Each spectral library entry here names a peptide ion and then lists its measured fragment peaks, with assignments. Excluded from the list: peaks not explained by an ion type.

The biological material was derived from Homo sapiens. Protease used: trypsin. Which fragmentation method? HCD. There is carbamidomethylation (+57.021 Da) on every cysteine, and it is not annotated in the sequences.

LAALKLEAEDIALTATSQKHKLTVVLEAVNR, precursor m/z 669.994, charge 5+
1. 157.135/842 (a2)
2. 185.130/654 (b2)
3. 201.125/158 (int(TV))
4. 256.167/229 (b3)
5. 289.163/152 (y2)
6. 388.233/310 (y3)
7. 459.270/765 (y4)
8. 527.795/184 (b10^2)
9. 588.313/1000 (y5)
10. 665.721/192 (y18^3)
11. 701.399/763 (y6)
12. 727.094/206 (y20^3)
13. 727.429/328 (y20^3 13C)
14. 739.480/139 (b7)
15. 800.467/602 (y7)
16. 810.513/125 (b8)
17. 861.511/192 (y15^2)
18. 899.538/233 (y8)
19. 912.034/258 (y16^2)
20. 947.554/292 (y17^2)
21. 998.078/480 (y18^2)
22. 1000.582/340 (y9)
23. 1054.590/893 (b10)
24. 1113.671/239 (y10)
Conf.: secure